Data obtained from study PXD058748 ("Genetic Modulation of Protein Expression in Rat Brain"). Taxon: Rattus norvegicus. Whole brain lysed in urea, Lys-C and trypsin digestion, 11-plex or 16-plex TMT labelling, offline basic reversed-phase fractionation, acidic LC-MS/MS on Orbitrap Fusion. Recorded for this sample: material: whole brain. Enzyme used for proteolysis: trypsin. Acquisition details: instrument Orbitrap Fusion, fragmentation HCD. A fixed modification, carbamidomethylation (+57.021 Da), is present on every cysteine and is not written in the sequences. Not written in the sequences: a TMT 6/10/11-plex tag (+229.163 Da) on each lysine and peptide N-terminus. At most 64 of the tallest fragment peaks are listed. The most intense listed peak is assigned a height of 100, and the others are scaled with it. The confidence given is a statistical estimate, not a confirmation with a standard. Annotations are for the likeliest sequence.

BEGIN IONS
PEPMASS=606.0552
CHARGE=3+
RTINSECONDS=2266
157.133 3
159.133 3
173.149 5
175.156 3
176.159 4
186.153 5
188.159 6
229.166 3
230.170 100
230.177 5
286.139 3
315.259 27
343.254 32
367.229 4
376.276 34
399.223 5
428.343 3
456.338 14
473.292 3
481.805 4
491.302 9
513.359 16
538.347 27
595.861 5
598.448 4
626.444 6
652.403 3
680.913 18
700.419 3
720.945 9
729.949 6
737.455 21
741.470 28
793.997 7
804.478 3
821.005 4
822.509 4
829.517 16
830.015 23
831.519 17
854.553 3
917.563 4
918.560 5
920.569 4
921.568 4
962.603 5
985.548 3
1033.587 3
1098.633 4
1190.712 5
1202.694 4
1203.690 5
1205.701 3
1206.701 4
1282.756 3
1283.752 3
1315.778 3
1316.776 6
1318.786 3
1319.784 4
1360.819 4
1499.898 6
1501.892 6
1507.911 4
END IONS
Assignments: {"376.276": "y_1", "491.302": "y_2", "962.603": "y_4", "481.805": "y_4++", "538.347": "y_5++", "1190.712": "y_6", "595.861": "y_6++", "652.403": "y_7++", "1360.819": "y_8", "680.913": "y_8++", "737.455": "y_9++", "343.254": "b_1", "456.338": "b_2", "513.359": "b_3", "626.444": "b_4", "741.470": "b_5", "854.553": "b_6", "720.945": "b_9++", "473.292": "y_2-H2O", "315.259": "a_1", "428.343": "a_2", "598.448": "a_4", "286.139": "internal GID", "399.223": "internal IGID", "700.419": "internal DINK", "230.170": "cleaved tag"}
Possible identities:
- IIGIDINKDK, 99%
PTMs: only the fixed ones; Elemental formula: C74[13C]12H149N16[15N]3O22; Calculated monoisotopic mass: 1815.1438 Da; Precursor error: -0.0 ppm; Cleavages seen: 8 of 9; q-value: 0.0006; Order not shown by the fragments: N7-K8